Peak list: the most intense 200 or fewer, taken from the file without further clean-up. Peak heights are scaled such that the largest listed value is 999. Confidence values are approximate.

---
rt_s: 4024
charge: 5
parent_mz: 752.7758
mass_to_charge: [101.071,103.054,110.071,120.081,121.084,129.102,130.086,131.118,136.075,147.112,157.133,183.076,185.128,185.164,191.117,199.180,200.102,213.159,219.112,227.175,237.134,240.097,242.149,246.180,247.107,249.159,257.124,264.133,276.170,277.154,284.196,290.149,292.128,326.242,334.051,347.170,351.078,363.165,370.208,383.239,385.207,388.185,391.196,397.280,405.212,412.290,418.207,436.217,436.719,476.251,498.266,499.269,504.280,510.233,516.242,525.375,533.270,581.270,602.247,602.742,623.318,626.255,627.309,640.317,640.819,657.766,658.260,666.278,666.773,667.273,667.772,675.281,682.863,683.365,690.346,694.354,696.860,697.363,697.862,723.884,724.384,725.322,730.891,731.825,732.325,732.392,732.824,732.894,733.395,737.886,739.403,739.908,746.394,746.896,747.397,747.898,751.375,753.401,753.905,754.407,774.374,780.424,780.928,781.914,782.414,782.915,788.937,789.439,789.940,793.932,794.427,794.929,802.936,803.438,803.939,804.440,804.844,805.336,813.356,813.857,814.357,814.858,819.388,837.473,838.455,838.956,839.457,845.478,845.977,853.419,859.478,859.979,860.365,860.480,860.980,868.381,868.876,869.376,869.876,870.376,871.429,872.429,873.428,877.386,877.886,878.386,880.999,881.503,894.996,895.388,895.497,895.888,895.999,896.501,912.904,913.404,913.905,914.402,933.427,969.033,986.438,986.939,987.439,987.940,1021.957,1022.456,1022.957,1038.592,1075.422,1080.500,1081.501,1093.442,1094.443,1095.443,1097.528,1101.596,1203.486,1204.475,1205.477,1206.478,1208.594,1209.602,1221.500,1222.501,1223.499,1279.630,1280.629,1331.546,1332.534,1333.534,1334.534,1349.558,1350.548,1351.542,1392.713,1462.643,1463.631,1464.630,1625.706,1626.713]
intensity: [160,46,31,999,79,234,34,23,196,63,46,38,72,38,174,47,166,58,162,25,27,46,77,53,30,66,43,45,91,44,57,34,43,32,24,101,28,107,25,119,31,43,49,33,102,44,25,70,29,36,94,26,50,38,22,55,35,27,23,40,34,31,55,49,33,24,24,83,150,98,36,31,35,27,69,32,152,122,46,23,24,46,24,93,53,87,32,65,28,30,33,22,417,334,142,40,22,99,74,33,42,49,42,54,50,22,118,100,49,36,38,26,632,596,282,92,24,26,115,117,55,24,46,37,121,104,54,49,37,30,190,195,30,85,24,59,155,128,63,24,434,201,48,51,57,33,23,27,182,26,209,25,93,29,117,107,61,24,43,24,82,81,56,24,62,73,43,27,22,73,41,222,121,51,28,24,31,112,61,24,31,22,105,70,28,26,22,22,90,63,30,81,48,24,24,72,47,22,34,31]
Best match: FKDLGEENFKALVLIAFAQYLQQC[+119.0041]PFEDHVK
Estimated probability: 90%
Competing matches: none
Modifications: cysteinylation on C24; Elemental formula: C173H259N41O49S2; Precursor mass error: -1.3 ppm; Explained intensity: 85%; Protein: Albumin (ALB, P02768); Position in protein: 35-65; Organism: Homo sapiens; Neutral mass: 3758.843 Da
Peaks accounted for: 147.112 = y1, 246.180 = y2, 383.239 = y3, 498.266 = y4, 627.309 = y5, 774.374 = y6, 871.429 = y7, 436.217 = y7++, 1093.442 = y8, 1221.500 = y9, 1349.558 = y10, 675.281 = y10++, 1462.643 = y11, 731.825 = y11++, 1625.706 = y12, 813.356 = y12++, 877.386 = y13++, 912.904 = y14++, 986.438 = y15++, 1021.957 = y16++, 276.170 = b2, 391.196 = b3, 504.280 = b4, 690.346 = b6, 819.388 = b7, 933.427 = b8, 1080.500 = b9, 1208.594 = b10, 1279.630 = b11, 640.317 = b11++, 1392.713 = b12, 696.860 = b12++, 746.394 = b13++, 802.936 = b14++, 859.478 = b15++, 894.996 = b16++, 129.102 = y1-H2O, 130.086 = y1-NH3, 853.419 = y7-H2O, 1075.422 = y8-H2O, 1203.486 = y9-H2O, 1204.475 = y9-NH3, 602.247 = y9-H2O++, 602.742 = y9-NH3++, 1331.546 = y10-H2O, 1332.534 = y10-NH3, 666.278 = y10-H2O++, 666.773 = y10-NH3++, 804.844 = y12-NH3++, 868.381 = y13-H2O++, 868.876 = y13-NH3++, 737.886 = b13-NH3++, 793.932 = b14-H2O++, 157.133 = internal-AL-CO, 185.128 = internal-AL, 185.164 = internal-LV-CO, 191.117 = internal-AF-CO, 199.180 = internal-LI-CO, 200.102 = internal-AQ, 213.159 = internal-LV, 219.112 = internal-AF, 227.175 = internal-LI, 237.134 = internal-HV, 242.149 = internal-LQ, 249.159 = internal-YL-CO, 257.124 = internal-QQ, 264.133 = internal-QY-CO, 277.154 = internal-YL, 284.196 = internal-ALV, 290.149 = internal-AFA, 292.128 = internal-QY, 326.242 = internal-LVL, 347.170 = internal-FAQ, 351.078 = internal-QC[+119.0041], 363.165 = internal-AQY, 370.208 = internal-LQQ, 397.280 = internal-ALVL, 405.212 = internal-QYL, 412.290 = internal-KALV, 418.207 = internal-AFAQ, 476.251 = internal-AQYL, 510.233 = internal-FAQY, 533.270 = internal-QYLQ, 626.255 = internal-PFEDH, 725.322 = internal-PFEDHV, 101.071 = imm(Q), 110.071 = imm(H), 120.081 = imm(F), 136.075 = imm(Y), 121.084 = imm(F) iso1, 436.719 = y7++ iso1, 499.269 = y4 iso1, 640.819 = b11++ iso1, 667.273 = y10-NH3++ iso1, 667.772 = y10-NH3++ iso2, 697.363 = b12++ iso1, 697.862 = b12++ iso2, 732.325 = y11++ iso1, 732.824 = y11++ iso2, 746.896 = b13++ iso1, 747.397 = b13++ iso2, 747.898 = b13++ iso3, 794.427 = b14-H2O++ iso1, 794.929 = b14-H2O++ iso2, 803.438 = b14++ iso1, 803.939 = b14++ iso2, 804.440 = b14++ iso3, 813.857 = y12++ iso1, 814.357 = y12++ iso2, 814.858 = y12++ iso3, 859.979 = b15++ iso1, 860.480 = b15++ iso2, 860.980 = b15++ iso3, 869.376 = y13-NH3++ iso1, 869.876 = y13-NH3++ iso2, 870.376 = y13-NH3++ iso3, 872.429 = y7 iso1, 873.428 = y7 iso2, 877.886 = y13++ iso1, 878.386 = y13++ iso2, 895.497 = b16++ iso1, 895.999 = b16++ iso2, 896.501 = b16++ iso3, 913.404 = y14++ iso1, 913.905 = y14++ iso2, 914.402 = y14++ iso3, 986.939 = y15++ iso1, 987.439 = y15++ iso2, 987.940 = y15++ iso3, 1022.456 = y16++ iso1, 1022.957 = y16++ iso2, 1081.501 = b9 iso1, 1094.443 = y8 iso1, 1095.443 = y8 iso2, 1205.477 = y9-NH3 iso1, 1206.478 = y9-NH3 iso2, 1209.602 = b10 iso1, 1222.501 = y9 iso1, 1223.499 = y9 iso2, 1280.629 = b11 iso1, 1333.534 = y10-NH3 iso1, 1334.534 = y10-NH3 iso2, 1626.713 = y12 iso1

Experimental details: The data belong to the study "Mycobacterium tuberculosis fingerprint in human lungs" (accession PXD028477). Species in the dataset: Homo sapiens and Mycobacterium tuberculosis H37Rv. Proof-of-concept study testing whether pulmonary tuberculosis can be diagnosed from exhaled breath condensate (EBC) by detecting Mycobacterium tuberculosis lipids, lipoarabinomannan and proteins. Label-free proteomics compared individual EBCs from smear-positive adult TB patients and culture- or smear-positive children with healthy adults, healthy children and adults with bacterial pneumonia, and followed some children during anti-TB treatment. Conditions of this sample: material: exhaled breath condensate; extract: total protein, trypsin digest. Protease: trypsin. Tandem mass spectra were obtained on Q Exactive HF-X.